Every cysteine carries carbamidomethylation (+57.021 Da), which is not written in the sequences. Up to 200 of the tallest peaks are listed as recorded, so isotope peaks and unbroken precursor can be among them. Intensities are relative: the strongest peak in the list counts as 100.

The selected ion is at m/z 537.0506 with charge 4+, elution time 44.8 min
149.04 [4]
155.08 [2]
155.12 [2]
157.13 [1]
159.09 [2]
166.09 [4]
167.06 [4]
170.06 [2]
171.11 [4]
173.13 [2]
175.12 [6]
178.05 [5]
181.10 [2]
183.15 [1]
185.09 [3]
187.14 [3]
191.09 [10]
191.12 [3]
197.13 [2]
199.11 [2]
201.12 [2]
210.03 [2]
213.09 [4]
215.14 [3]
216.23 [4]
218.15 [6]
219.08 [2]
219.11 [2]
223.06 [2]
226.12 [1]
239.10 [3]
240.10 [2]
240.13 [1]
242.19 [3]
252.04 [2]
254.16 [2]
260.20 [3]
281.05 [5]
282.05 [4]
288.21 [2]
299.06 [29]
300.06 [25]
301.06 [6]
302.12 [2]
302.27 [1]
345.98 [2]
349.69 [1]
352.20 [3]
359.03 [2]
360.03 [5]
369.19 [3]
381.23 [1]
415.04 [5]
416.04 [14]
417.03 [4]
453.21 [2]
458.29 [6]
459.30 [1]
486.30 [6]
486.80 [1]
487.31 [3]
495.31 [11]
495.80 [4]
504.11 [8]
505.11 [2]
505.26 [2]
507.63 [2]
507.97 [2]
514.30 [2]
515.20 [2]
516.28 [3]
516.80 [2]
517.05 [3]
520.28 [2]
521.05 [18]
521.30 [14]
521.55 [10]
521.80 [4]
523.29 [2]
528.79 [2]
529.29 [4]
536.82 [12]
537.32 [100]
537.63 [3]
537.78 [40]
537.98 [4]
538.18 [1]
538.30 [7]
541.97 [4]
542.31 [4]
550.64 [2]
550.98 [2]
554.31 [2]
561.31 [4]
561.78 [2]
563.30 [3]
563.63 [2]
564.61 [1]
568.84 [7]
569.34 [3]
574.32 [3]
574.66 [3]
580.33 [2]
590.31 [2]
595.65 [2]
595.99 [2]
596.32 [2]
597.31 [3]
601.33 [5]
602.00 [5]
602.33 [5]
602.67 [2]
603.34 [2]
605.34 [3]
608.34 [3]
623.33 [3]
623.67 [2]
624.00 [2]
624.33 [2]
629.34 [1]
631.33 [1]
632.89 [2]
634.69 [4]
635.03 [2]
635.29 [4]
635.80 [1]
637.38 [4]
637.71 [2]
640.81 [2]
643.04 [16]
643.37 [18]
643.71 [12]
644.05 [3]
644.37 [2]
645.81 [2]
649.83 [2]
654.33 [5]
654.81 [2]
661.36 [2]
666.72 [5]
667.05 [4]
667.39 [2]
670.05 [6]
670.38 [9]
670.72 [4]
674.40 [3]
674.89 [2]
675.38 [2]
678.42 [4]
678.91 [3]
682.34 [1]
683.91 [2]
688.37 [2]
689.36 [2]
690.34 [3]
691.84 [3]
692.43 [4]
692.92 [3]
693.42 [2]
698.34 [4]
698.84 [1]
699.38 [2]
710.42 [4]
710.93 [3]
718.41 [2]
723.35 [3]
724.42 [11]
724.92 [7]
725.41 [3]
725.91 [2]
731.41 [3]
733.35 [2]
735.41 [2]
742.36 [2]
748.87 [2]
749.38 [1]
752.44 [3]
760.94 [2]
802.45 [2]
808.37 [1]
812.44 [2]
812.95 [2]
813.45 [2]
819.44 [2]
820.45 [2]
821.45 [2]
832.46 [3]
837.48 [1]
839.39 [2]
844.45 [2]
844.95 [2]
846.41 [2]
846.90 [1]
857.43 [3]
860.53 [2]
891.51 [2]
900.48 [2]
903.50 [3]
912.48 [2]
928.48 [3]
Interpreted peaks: nothing assigned
Top candidate: none found

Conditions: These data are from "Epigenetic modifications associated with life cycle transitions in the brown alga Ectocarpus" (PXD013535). The specimen is from Ectocarpus siliculosus. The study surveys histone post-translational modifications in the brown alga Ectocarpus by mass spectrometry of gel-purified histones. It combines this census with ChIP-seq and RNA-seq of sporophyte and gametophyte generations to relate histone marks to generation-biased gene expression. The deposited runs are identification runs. Recorded for this sample: strain: Ec32; material: histones from isolated nuclei; extract: acid-extracted histones, SDS-PAGE gel band, protease digest. The proteins had been digested by trypsin. Instrument: Q Exactive HF-X; fragmentation: HCD.